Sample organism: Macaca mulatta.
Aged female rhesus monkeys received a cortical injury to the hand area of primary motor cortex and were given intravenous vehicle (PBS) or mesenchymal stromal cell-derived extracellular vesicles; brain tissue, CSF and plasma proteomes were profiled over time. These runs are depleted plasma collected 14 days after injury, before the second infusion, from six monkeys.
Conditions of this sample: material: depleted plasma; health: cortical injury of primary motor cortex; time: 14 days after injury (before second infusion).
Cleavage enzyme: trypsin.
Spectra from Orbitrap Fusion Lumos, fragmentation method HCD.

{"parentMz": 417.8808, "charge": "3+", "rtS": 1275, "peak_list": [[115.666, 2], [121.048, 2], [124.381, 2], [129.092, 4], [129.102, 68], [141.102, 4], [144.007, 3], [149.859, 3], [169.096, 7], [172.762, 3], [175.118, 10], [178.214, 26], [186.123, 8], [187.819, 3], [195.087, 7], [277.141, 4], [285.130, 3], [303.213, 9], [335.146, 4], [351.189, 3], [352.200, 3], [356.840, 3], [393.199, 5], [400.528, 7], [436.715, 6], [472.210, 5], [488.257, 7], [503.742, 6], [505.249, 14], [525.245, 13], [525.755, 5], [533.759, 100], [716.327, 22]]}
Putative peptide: GKGHRPFHC(+57.02)R
Estimated confidence: firm
Formula: C53H82N22O12S; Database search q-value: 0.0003; Precursor neutral mass: 1250.621 Da; Cleavage: one end was not made by the enzyme; Residues the ladder does not order: G1-K2, P6-F7
Peak labels:
  175.118 y1+
  335.146 y2+
  472.210 y3+
  716.327 y5+
  436.715 y6++
  505.249 y7++
  533.759 y8++
  186.123 b2+
  525.245 y8-NH3++
  169.096 b2-NH3+
  195.087 int GH
  351.189 int GHR